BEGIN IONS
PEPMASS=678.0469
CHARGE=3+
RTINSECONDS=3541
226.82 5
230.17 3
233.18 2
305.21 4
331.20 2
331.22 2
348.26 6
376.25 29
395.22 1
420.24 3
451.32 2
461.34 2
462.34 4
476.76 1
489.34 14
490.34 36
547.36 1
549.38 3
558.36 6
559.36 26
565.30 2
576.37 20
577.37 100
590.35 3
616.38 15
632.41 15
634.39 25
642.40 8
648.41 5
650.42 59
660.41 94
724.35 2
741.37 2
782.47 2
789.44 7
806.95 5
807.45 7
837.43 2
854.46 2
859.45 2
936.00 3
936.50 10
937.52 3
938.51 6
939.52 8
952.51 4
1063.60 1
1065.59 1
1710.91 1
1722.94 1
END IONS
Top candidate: (+304.21)-DIGAQYIIIGHSERR (prob. 0.90)
Molecular formula: C83[13C]7H147N25[15N]2O26 | Theoretical neutral mass: 2031.1186 Da | Precursor mass error: +0.1 ppm | Measured neutral mass: 2031.119 Da | Order not fixed by the main ion series: I2-G3, A4-Q5, G10-E13
Fragment annotation: 789.44 (b5), 807.45 (y14^2+ M+1), 806.95 (y14^2+), 305.21 (cleaved tag), 952.51 (b6), 420.24 (b1), 590.35 (b3), 837.43 (y7-NH3), 724.35 (y6-NH3), 331.22 (y2), 854.46 (y7), 741.37 (y6), 1065.59 (b7), 1063.60 (y9-NH3)

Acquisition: Proteolysis was carried out with trypsin. Instrument | Orbitrap Fusion Lumos.